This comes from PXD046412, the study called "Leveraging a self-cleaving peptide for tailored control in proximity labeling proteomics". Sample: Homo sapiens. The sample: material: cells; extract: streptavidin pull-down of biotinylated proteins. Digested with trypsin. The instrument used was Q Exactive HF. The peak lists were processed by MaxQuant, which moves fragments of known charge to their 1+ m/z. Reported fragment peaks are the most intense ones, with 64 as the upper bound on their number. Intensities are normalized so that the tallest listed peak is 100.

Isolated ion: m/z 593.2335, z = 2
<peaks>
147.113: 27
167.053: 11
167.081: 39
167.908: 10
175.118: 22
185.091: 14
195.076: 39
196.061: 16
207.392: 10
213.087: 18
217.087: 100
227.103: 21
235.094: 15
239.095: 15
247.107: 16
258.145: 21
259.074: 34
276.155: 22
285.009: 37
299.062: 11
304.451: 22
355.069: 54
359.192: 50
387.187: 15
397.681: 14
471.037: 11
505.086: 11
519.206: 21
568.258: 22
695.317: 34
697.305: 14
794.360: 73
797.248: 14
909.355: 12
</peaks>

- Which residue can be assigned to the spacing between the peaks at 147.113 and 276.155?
  The gap comes to 129.042. The residue that fits is glutamate (E), residue mass 129.043.

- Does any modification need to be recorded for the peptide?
  Yes. Modification entry: oxidation on M2.

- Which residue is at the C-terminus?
  It is lysine (K).

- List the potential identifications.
  EM[Oxidation]DPEYEEK
Reliability: 99%

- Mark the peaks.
  794.360 y6 | 259.074 b2-18 | 147.113 y1 | 276.155 y2 | 568.258 y4 | 519.206 int(PEYE) | 258.145 y2-18 | 213.087 b2-64 | 387.187 y3-18 | 697.305 y5 | 397.681 y6(2+)

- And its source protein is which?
  SWI/SNF-related matrix-associated actin-dependent regulator of chromatin subfamily A member 1 (SMARCA1, P28370), residues 78 to 86.

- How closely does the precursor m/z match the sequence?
  Since the calculated m/z is 593.2344, the error works out to -1.6 ppm.

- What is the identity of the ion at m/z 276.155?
  For m/z 276.155, the assignment is y2: the last 2 residues (EK), charge 1+.